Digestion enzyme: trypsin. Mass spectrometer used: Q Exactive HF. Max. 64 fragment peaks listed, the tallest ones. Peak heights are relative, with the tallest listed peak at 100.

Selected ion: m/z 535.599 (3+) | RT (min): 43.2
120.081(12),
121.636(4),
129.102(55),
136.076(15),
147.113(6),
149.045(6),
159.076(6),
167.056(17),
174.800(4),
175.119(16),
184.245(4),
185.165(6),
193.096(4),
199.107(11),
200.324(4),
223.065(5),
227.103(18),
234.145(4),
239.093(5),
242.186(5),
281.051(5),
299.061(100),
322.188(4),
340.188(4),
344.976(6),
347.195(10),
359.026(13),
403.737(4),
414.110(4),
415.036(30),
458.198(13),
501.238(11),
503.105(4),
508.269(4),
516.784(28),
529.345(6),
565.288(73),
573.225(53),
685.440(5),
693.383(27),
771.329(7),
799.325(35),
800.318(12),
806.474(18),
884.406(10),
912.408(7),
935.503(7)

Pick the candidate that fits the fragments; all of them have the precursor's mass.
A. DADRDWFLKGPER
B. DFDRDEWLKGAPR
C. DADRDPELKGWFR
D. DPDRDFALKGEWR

Best fit: C
Compare the matched b and y ions: 4 for A, 1 for B, 14 for C and 1 for D.

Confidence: very strong, 99%
Assigned peaks: 175.119 y1; 322.188 y2; 508.269 y3; 565.288 y4; 693.383 y5; 347.195 y5^2; 806.474 y6; 403.737 y6^2; 935.503 y7; 516.784 y8^2; 458.198 b4; 573.225 b5; 799.325 b7; 912.408 b8; 159.076 a2; 771.329 a7; 884.406 a8; 199.107 internal-PE-28; 227.103 internal-PE; 242.186 internal-LK; 340.188 internal-PEL; 120.081 imm. F